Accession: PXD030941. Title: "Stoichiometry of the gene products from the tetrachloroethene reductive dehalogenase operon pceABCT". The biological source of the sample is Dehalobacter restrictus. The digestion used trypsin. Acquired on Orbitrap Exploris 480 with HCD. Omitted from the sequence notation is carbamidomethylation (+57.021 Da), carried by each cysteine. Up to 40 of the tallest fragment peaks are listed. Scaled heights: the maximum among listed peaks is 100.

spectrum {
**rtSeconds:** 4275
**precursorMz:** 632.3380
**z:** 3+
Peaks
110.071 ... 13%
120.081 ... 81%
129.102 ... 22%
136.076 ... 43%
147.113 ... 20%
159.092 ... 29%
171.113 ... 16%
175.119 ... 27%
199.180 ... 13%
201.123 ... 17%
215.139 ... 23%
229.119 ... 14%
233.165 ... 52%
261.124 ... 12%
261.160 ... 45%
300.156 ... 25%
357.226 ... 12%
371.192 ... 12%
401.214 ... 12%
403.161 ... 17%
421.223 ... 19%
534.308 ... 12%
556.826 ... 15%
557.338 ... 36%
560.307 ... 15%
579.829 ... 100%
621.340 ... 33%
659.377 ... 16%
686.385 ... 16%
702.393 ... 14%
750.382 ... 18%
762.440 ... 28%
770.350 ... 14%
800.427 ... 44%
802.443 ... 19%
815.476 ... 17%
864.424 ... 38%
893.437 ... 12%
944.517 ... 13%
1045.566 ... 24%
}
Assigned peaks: 175.119: y1 +R, 421.223: y3 +VM[Oxidation], 534.308: y4 +L, 621.340: y5 +S, 750.382: y6 +E, 864.424: y7 +N, 261.160: b2 +IF, 560.307: b5 +VAE, 659.377: b6 +V, 357.226: y3-CH4SO, 557.338: y5-CH4SO, 686.385: y6-CH4SO, 800.427: y7-CH4SO, 233.165: a2, 300.156: int. VAE, 371.192: int. AEVA, 120.081: immonium F
Peptide call: IFVAEVASTLNESLVM[Oxidation]R [99%]
Modified residues: oxidation on M16
Theoretical neutral mass: 1893.9870 Da
Precursor error: +2.7 ppm
Share of listed intensity explained: 50%
Bond coverage: 9 of 16
Protein match: Oligopeptidase F (pepF, A0A857DHE3)
Location: 413-429
Taxon: Dehalobacter restrictus
Order not shown by the fragments: I1-F2, V3-E5, A7-L10, V15-M16